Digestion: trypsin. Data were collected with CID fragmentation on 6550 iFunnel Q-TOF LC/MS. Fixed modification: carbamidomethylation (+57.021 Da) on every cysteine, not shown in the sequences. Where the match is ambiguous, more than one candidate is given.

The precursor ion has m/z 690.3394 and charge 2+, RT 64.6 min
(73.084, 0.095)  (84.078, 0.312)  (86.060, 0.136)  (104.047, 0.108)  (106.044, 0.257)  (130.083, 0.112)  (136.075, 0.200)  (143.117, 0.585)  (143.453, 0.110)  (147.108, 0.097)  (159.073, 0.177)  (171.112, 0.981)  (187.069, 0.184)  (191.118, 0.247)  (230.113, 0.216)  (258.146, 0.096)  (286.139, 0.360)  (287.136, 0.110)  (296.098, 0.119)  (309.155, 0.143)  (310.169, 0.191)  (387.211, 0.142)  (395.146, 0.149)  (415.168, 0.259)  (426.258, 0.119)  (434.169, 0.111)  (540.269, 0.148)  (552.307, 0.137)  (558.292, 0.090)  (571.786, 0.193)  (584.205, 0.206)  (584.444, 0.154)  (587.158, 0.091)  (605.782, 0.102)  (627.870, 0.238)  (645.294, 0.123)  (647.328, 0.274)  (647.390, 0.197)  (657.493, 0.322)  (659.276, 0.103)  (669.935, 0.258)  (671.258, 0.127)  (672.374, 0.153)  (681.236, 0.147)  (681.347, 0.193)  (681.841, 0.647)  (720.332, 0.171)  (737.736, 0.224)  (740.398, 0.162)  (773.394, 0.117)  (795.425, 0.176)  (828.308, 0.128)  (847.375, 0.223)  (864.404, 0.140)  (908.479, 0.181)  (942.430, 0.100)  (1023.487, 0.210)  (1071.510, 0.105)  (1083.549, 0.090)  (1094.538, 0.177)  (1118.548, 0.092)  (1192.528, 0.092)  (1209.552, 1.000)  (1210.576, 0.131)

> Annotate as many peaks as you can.
552.307: y4; 681.347: y5; 908.479: y7; 1023.487: y8; 1094.538: y9; 1209.552: y10; 171.112: b2; 286.139: b3; 1192.528: y10-NH3; 143.117: a2; 258.146: a3; 136.075: imm Y

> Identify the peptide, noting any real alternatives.
  GIDADNLEELYK: 99%

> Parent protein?
60S ribosomal protein L5 (L484_020380, W9RF78, Morus notabilis), residues 234 to 245.

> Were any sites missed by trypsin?
No, none.

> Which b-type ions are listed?
b2 and b3.